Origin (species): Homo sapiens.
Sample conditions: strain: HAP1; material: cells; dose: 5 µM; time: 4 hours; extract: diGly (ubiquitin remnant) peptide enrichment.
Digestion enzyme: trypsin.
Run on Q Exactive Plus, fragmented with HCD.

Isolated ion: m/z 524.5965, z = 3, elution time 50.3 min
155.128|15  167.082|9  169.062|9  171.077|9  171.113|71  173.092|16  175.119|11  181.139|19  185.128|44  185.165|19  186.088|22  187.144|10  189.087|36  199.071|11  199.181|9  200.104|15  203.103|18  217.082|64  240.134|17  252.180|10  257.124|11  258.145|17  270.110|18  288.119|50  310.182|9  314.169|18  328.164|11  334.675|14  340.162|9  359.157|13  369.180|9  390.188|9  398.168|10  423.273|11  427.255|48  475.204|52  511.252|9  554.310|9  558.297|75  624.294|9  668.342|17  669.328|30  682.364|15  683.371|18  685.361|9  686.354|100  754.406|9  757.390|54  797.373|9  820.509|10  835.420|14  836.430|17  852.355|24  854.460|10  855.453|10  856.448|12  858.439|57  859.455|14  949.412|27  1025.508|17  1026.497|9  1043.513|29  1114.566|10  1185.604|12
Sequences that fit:
* GLSEAAGQTAQMLER(+10.01) [99%]
Precursor error: +1.8 ppm
Share of listed intensity explained: 68%
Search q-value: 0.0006
Protein: Chromosome-associated kinesin KIF4A (KIF4A, O95239)
Species: Homo sapiens
Residues whose order the peaks leave open: G1-L2, G7-Q8
Fragment annotation: 686.354: y5, 558.297: y4, 171.113: b2, 217.082: int. SE, 858.439: y7, 757.390: y6, 288.119: int. SEA, 427.255: y3, 185.128: y1, 189.087: int. SE-CO, 669.328: y5-NH3, 1043.513: y9, 186.088: int. GQ, 270.110: int. SEA-H2O, 314.169: y2, 1025.508: y9-H2O, 240.134: b3-H2O, 258.145: b3, 668.342: y5-H2O, 173.092: int. TA, 200.104: int. AQ, 334.675: y5-H2O^2+, 359.157: int. SEAA, 1185.604: y11, 257.124: int. AGQ, 199.071: int. SE-H2O, 328.164: int. AAGQ, 1114.566: y10, 1026.497: y9-NH3, 511.252: b6-H2O, 369.180: b4-H2O, 797.373: b9-H2O